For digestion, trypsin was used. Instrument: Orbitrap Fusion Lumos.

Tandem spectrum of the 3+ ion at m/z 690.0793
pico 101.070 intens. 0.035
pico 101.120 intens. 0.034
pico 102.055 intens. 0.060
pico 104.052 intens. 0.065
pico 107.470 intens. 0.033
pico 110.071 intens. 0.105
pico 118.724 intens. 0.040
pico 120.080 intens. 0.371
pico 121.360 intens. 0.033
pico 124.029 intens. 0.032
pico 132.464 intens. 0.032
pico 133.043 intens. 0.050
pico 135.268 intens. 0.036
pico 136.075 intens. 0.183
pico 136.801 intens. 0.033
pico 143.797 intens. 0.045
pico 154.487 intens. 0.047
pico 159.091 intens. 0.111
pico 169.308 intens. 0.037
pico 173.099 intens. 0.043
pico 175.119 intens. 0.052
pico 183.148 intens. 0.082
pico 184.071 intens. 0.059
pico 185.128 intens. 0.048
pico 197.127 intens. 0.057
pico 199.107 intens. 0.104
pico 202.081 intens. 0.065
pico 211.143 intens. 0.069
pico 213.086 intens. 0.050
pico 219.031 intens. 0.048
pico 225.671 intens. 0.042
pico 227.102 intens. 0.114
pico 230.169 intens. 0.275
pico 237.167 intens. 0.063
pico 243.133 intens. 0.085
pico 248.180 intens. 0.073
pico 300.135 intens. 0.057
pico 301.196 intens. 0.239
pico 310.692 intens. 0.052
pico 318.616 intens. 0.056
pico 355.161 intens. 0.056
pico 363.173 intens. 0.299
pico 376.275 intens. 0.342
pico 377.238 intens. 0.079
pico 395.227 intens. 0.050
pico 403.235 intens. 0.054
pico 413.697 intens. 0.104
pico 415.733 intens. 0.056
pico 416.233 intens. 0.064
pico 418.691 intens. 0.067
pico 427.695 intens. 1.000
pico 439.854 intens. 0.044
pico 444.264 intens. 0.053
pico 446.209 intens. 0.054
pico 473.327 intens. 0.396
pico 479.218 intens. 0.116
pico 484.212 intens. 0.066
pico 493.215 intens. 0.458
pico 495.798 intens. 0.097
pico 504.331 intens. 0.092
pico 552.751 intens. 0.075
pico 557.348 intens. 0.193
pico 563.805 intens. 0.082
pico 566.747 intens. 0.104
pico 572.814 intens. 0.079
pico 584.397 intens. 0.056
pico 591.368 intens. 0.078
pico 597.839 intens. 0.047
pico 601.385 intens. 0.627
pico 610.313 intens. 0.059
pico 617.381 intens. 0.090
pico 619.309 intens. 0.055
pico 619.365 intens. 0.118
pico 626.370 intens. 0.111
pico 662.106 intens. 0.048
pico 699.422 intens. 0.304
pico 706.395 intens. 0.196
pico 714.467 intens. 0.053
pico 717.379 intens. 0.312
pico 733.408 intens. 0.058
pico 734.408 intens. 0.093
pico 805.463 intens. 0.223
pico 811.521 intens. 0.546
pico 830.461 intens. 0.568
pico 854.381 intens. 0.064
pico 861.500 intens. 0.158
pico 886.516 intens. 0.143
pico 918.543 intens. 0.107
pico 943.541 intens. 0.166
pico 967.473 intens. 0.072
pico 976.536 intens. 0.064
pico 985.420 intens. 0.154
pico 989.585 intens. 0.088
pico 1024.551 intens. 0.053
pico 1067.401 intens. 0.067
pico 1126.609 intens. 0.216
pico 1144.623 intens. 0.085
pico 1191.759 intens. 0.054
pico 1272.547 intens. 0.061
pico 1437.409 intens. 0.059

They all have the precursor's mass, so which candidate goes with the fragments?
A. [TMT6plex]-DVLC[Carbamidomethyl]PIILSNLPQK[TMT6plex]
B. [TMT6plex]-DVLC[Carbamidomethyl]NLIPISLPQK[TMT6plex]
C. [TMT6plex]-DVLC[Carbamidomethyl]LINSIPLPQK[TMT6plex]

Pick C, [TMT6plex]-DVLC[Carbamidomethyl]LINSIPLPQK[TMT6plex]. Per candidate, the matched b and y ions number 8 for A, 8 for B and 12 for C.

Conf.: 0.99
Assignments: Imm-Q = 101.070; Imm-C(cam) = 133.043; intact tag = 230.169; y3++ = 301.196; y1 = 376.275; b2 = 444.264; y2 = 504.331; b3 = 557.348; y3 = 601.385; y4 = 714.467; b4 = 717.379; y5 = 811.521; b5 = 830.461; b6 = 943.541; b8-H2O = 1126.609; b8 = 1144.623